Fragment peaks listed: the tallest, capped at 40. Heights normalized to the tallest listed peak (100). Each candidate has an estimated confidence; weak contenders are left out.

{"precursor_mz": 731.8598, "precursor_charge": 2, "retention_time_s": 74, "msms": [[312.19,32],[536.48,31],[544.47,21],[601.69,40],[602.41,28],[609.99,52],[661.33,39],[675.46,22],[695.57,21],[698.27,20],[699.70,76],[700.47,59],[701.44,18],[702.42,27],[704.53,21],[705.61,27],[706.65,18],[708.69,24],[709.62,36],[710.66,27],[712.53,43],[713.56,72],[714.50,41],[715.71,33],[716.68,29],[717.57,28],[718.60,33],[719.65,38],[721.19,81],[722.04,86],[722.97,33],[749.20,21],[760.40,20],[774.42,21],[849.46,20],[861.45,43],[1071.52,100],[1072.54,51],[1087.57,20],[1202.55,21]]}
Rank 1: LM[+15.9949]MPISLSFDHR
Confidence: 0.85
Could also be: LMM[+15.9949]PISLSFDHR - 0.15
Too few site-determining ions to place the modification firmly.
Modified residues: oxidation on M2 | Molecular formula: C64H103N17O18S2 | Calculated monoisotopic mass: 1461.7108 Da | Matched intensity: 29% | Bonds covered: 7 of 11 | Observed mass: 1461.705 Da | Residues the ladder does not order: P4-I5, S8-D10, H11-R12
Assigned peaks for the leading candidate:
mz,ion
312.19,y2
661.33,y5
774.42,y6
861.45,y7
1071.52,y9
536.48,y9^2+
1202.55,y10
601.69,y10^2+
675.46,y11^2+
602.41,b5
1072.54,y9 M+1

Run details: Protein cleavage by trypsin. For these measurements the instrument was LTQ Orbitrap Velos. Expect fragment mass errors of up to 0.5 m/z.